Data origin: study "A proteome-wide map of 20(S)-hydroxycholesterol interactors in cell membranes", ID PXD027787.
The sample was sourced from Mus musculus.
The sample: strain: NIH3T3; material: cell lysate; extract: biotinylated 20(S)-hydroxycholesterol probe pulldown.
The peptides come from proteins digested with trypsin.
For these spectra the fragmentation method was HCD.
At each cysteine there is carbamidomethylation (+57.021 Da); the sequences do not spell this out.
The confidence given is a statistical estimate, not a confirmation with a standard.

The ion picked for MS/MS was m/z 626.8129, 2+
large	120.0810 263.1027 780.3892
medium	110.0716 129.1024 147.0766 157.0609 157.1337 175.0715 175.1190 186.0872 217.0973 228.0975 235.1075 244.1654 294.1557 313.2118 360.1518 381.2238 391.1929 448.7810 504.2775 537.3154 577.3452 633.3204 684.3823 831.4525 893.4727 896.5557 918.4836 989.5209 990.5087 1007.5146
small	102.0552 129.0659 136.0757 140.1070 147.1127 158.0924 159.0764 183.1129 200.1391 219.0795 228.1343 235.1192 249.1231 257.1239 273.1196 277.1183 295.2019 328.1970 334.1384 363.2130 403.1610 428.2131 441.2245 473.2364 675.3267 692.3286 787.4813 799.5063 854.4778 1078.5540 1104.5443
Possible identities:
1. SSANLFEITDR (99%)
Formula: C53H85N15O20
Theoretical neutral mass: 1251.6095 Da
Explained intensity: 47%
Bonds covered: 8 of 10
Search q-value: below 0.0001
Neutral mass: 1251.611 Da
Explained peaks: 175.1190 [y1] | 391.1929 [y3] | 504.2775 [y4] | 633.3204 [y5] | 780.3892 [y6] | 893.4727 [y7] | 1007.5146 [y8] | 1078.5540 [y9] | 175.0715 [b2] | 360.1518 [b4] | 473.2364 [b5] | 158.0924 [y1-NH3] | 273.1196 [y2-NH3] | 157.0609 [b2-H2O] | 228.0975 [b3-H2O] | 147.0766 [a2] | 159.0764 [int(SA)] | 186.0872 [int(AN)] | 200.1391 [int(NL-CO)] | 228.1343 [int(NL)] | 249.1231 [int(FE-CO)] | 277.1183 [int(FE)] | 102.0552 [immonium E] | 120.0810 [immonium F]